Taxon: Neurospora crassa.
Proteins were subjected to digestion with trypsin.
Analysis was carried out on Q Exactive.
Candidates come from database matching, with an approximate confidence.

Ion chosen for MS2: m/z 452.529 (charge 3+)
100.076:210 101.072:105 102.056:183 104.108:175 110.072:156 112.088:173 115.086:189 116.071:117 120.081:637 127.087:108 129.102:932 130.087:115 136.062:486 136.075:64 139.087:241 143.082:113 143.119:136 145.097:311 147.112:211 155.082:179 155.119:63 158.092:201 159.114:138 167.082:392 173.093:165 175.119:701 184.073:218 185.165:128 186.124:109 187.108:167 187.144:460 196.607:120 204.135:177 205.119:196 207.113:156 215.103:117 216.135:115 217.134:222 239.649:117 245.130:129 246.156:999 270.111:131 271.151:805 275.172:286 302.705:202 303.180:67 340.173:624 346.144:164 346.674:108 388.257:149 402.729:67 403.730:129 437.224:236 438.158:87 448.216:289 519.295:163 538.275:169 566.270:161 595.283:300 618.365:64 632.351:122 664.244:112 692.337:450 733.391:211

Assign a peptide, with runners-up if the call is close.
RNS(+79.97)PEPFSDAR
Assignment confidence: 0.99

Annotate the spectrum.
102.056  imm E
112.088  imm R-NH3
120.081  imm F
158.092  y1-NH3
175.119  y1
246.156  y2
271.151  b2
340.173  b3-H3PO4
346.674  y6++
437.224  b4-H3PO4
448.216  y4
566.270  b5-H3PO4
595.283  y5
664.244  b5
692.337  y6

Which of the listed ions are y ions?
y1, y2, y4, y5 and y6.

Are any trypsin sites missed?
Uncut after R1; total 1.

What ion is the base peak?
mz=246.156; ion=y2; description=the last 2 residues (AR), charge 1+